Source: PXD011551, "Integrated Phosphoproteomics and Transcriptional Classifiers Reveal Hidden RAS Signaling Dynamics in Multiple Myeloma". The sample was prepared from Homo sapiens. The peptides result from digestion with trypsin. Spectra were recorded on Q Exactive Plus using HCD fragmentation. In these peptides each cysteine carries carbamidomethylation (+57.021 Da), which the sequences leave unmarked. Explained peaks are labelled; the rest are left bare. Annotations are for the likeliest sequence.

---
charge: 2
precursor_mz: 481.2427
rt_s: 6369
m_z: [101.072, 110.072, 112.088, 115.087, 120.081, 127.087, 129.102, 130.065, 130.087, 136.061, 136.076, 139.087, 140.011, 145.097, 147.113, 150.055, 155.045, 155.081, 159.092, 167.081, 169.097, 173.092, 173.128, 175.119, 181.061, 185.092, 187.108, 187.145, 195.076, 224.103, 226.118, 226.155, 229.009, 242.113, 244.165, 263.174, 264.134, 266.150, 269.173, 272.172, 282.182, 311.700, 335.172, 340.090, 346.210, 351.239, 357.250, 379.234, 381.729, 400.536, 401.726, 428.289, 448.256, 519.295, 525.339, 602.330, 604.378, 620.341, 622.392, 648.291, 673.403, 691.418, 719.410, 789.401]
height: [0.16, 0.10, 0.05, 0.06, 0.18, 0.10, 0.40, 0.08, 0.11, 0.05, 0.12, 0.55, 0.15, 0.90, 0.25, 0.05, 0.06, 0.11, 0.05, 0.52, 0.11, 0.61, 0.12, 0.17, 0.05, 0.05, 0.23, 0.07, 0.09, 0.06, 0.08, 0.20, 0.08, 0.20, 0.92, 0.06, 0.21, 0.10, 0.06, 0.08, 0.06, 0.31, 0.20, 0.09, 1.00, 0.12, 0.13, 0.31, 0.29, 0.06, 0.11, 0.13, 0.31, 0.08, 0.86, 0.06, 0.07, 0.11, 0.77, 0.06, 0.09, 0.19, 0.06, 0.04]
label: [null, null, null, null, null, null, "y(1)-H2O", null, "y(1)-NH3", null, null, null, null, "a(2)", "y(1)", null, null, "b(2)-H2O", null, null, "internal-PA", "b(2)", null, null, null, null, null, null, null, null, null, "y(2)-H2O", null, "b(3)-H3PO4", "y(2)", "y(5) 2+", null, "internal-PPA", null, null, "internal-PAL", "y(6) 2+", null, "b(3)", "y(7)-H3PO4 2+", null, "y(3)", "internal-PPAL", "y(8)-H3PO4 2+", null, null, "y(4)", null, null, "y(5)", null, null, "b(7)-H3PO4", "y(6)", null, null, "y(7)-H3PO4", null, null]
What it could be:
  TAS[+79.9663]PPALPK (secure, 99%)
Modifications: phosphorylation on S3
Mass error: +2.8 ppm
Share of listed intensity explained: 63%
Cleavages seen: 7 of 8
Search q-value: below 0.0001
Protein: PR domain zinc finger protein 2 (PRDM2, Q13029)
Residues: 641-649
Measured neutral mass: 960.471 Da
Order taken from the database: T1-A2